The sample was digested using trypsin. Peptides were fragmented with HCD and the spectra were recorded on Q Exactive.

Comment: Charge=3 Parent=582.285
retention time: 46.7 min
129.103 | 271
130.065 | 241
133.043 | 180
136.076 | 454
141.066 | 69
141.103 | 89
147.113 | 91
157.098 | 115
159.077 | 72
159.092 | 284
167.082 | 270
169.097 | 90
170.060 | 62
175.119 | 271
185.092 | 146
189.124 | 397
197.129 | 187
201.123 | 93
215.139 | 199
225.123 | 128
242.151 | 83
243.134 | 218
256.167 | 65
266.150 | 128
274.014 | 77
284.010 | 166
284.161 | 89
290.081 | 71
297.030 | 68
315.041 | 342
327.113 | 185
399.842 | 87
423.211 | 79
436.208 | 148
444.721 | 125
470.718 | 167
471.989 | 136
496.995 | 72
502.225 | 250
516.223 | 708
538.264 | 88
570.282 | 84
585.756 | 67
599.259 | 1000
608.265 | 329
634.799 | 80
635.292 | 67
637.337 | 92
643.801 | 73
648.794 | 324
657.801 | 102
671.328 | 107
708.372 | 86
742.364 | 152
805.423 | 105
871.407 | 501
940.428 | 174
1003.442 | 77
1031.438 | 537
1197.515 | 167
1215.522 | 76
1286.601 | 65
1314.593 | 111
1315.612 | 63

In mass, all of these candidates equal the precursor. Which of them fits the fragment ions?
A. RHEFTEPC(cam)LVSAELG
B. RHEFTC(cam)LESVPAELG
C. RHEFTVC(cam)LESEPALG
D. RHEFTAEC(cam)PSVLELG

D, namely RHEFTAEC(cam)PSVLELG. Matched b and y ions per candidate: 4 for A, 4 for B, 4 for C and 13 for D.

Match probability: 99%
Fragment matches: y2 +LG (189.12) | b3 +RHE (423.21) | b4 +F (570.28) | b5 +T (671.33) | b6 +A (742.36) | b7 +E (871.41) | b7^2+ (436.21) | b8 +C(cam) (1031.44) | b8^2+ (516.22) | b10 +PS (1215.52) | b10^2+ (608.27) | b11 +V (1314.59) | b11^2+ (657.80) | b10-H2O (1197.52) | b10-H2O^2+ (599.26) | b11-H2O^2+ (648.79) | a8 (1003.44) | a11 (1286.60) | int. PS-CO (157.10) | int. PS-H2O (167.08) | int. PS (185.09) | int. LE-CO (215.14) | int. LE-H2O (225.12) | int. LE (243.13) | int. PSV-H2O (266.15) | int. PSV (284.16) | int. EC(cam) (290.08) | C(cam) immonium (133.04)